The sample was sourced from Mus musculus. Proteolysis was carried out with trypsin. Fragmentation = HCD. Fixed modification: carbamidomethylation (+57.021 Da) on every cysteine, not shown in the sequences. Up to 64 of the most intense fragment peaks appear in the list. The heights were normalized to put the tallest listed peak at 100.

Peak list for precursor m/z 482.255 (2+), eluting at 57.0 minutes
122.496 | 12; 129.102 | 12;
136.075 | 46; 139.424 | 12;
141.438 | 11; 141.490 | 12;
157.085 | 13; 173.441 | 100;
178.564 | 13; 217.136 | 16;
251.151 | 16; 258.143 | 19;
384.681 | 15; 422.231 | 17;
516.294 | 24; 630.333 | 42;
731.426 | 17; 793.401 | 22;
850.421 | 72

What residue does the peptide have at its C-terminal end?
It is arginine (R).

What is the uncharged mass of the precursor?
Take the m/z, subtract 1.00728, multiply what remains by 2, and you get 962.495 Da.

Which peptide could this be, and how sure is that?
LGYNLNNR
Confidence in the match: 99%
Other contenders: none in contention

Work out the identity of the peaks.
- 850.421: y(7)
- 136.075: Imm-Y
- 630.333: y(5)
- 516.294: y(4)
- 793.401: y(6)